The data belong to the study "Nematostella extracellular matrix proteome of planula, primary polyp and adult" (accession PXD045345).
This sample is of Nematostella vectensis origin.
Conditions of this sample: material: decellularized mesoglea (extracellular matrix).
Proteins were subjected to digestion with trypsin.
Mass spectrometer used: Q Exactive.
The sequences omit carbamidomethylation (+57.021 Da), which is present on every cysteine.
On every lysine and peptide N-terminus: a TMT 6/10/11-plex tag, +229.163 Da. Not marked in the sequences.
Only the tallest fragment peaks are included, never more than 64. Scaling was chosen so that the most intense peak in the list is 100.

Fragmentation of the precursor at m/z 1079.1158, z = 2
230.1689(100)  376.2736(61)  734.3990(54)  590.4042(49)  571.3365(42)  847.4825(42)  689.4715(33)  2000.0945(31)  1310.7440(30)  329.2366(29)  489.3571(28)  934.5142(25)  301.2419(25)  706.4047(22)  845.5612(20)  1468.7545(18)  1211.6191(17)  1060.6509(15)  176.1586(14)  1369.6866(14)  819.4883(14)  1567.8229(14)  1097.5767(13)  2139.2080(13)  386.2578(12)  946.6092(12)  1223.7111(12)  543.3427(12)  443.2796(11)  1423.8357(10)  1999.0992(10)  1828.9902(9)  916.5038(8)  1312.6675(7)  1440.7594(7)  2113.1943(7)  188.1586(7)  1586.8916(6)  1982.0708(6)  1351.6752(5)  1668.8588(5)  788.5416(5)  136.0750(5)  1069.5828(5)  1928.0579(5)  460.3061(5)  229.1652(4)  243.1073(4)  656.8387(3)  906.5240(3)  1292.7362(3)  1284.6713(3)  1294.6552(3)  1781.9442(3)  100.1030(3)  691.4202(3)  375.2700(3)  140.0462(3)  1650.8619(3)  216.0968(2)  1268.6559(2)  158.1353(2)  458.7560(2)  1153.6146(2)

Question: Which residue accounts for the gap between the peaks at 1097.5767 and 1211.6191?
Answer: The spacing comes out at 114.0424. That corresponds to asparagine (N), residue mass 114.0429.

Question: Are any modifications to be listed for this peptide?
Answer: No, none to report.

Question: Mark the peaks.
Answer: imm. Y = 136.0750, internal NT = 216.0968, tag ion = 230.1689, internal GGQ = 243.1073, a1 = 301.2419, b1 = 329.2366, y1 = 376.2736, b2 = 386.2578, b3 = 443.2796, y2 = 489.3571, a4 = 543.3427, b4 = 571.3365, y3 = 590.4042, y4 = 689.4715, a5 = 706.4047, b5 = 734.3990, y5 = 788.5416, a6 = 819.4883, y6 = 845.5612, b6 = 847.4825, a7 = 906.5240, b7-H2O = 916.5038, b7 = 934.5142, y7 = 946.6092, y8 = 1060.6509, a8 = 1069.5828, b8 = 1097.5767, b9 = 1211.6191, y9 = 1223.7111, a10 = 1284.6713, y10-H2O = 1292.7362, b10-H2O = 1294.6552, y10 = 1310.7440, b10 = 1312.6675, b11-H2O = 1351.6752, b11 = 1369.6866, y11 = 1423.8357, a12 = 1440.7594, b12 = 1468.7545, b13 = 1567.8229, y12 = 1586.8916, b14-H2O = 1650.8619, b14 = 1668.8588, b15 = 1781.9442, y15 = 1828.9902

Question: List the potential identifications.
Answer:
  VGGQYISYNTGVVTLK (prob. 99%)